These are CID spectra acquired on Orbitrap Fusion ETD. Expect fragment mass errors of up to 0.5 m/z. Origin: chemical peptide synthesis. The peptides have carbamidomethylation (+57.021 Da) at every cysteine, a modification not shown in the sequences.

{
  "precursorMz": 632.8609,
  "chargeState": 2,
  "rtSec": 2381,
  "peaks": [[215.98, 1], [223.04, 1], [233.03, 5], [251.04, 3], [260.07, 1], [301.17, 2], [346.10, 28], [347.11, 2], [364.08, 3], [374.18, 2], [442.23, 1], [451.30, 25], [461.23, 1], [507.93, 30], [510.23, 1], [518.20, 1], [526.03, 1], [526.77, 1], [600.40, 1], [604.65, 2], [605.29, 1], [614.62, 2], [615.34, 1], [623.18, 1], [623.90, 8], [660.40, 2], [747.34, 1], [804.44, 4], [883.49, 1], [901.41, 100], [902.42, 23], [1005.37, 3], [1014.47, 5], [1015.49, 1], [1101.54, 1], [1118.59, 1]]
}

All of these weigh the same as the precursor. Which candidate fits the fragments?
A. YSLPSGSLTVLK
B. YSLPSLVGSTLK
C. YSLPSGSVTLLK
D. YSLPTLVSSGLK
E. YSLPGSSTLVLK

Chosen: E (YSLPGSSTLVLK). Series b and y, matched ions: 14 for A, 13 for B, 14 for C, 12 for D and 17 for E.

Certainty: near certain
Peak assignments: b2-H2O 233.03; b2 251.04; y2 260.07; b3-H2O 346.10; b3 364.08; y9++ 451.30; y10++ 507.93; p-H2O++ 623.90; y8 804.44; y9 901.41; y9 isotope 902.42; b10 1005.37; y10 1014.47; y10 isotope 1015.49